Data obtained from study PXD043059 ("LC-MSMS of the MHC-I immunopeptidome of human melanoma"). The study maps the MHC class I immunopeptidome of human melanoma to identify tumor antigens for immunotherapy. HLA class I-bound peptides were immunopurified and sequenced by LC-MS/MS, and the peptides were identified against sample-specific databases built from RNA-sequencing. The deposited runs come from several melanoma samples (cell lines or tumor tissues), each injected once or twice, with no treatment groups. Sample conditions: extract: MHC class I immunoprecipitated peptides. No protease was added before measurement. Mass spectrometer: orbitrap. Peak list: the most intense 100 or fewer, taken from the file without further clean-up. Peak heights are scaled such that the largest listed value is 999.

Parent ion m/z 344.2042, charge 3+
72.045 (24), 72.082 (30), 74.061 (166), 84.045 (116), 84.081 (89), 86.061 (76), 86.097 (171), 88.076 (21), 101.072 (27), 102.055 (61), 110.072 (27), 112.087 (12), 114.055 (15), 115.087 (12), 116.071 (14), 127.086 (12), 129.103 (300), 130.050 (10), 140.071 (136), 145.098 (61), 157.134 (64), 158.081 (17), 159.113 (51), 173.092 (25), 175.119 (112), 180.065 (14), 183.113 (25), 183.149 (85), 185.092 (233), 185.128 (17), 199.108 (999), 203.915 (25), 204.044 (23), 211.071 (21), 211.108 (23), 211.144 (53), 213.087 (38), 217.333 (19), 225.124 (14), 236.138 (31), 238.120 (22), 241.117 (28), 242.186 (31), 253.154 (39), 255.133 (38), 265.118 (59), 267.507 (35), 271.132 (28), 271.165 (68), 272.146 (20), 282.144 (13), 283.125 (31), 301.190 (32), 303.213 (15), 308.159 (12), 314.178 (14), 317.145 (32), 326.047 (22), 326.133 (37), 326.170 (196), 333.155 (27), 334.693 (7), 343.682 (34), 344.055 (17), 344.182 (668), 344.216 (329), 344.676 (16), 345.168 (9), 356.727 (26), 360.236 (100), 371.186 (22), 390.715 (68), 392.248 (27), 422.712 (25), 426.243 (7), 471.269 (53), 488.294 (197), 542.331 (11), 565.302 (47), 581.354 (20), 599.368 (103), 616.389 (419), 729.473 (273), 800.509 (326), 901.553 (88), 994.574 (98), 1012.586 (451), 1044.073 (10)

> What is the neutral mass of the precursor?
The calculation (m/z − 1.00728) × 3 returns 1029.591 Da.

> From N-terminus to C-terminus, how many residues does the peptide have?
The peptide has 9 residues.

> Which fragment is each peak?
616.389 -> y5; 800.509 -> y7; 729.473 -> y6; 488.294 -> y4; 86.097 -> immonium L/I; 74.061 -> immonium T; 84.045 -> immonium E-H2O; 175.119 -> y1; 599.368 -> y5-NH3; 360.236 -> y3; 84.081 -> immonium K-NH3; 901.553 -> y8; 102.055 -> a1; 471.269 -> y4-NH3; 213.087 -> b2-H2O; 267.507 -> y7^3+; 301.190 -> y8^3+; 236.138 -> y4-NH3^2+; 101.072 -> immonium Q; 392.248 -> y7-NH3^2+; 356.727 -> y6-NH3^2+; 303.213 -> y2; 112.087 -> immonium R-NH3

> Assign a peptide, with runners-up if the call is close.
1) ETALKQGKR: near certain